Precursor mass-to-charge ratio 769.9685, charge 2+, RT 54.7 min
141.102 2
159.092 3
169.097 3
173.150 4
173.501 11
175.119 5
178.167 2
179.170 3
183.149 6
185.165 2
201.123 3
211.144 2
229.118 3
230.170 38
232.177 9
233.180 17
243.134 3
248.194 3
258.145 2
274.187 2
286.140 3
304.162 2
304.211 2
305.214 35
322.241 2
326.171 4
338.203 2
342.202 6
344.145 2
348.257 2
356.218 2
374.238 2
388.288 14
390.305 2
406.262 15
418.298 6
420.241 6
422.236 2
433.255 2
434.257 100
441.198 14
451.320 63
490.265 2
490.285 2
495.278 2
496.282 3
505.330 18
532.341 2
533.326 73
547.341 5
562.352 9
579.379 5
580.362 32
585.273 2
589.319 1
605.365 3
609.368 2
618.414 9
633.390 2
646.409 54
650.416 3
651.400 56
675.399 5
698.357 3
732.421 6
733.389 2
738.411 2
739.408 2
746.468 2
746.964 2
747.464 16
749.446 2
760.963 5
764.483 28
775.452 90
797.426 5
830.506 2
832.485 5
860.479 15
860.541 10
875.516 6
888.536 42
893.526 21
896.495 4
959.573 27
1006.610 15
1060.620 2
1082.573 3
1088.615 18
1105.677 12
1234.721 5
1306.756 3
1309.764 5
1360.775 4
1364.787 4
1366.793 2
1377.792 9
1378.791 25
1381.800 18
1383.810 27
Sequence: [TMTpro]-EVIEIAEK[TMTpro] - confident
Modified residues: a TMTpro tag on the N-terminus and a TMTpro tag on K8 | Monoisotopic mass: 1537.9213 Da | Share of listed intensity explained: 67% | Backbone bonds with an ion: 7 of 7 | Protein: Phytanoyl-CoA dioxygenase, peroxisomal (Phyh, P57093) | Species: Rattus norvegicus | Observed mass: 1537.922 Da
Annotation: 243.134 is IE internal, 305.214 is whole tag, 342.202 is VIE internal, 356.218 is IEI internal, 406.262 is a1, 434.257 is b1, 451.320 is y1, 505.330 is a2, 533.326 is b2, 562.352 is y2-H2O, 580.362 is y2, 618.414 is a3, 633.390 is y3-H2O, 646.409 is b3, 651.400 is y3, 746.468 is y4-H2O, 747.464 is y4-NH3, 760.963 is parent-H2O²⁺, 764.483 is y4, 775.452 is b4, 860.541 is a5, 875.516 is y5-H2O, 888.536 is b5, 893.526 is y5, 959.573 is b6, 1006.610 is y6, 1060.620 is a7, 1088.615 is b7, 1105.677 is y7
Probably mixed in: [TMTpro]-LEQGQPIDDLM[Oxidation]PAQK[TMTpro] (3+), giving 547.341 is b2, 579.379 is y2, 650.416 is y3, 675.399 is b3, 732.421 is b4, 860.479 is b5

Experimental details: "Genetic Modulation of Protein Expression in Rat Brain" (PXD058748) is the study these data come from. The sample was prepared from Rattus norvegicus. Experimental condition: material: whole brain. Enzyme used for proteolysis: trypsin. How were the spectra acquired? On Orbitrap Fusion, using HCD.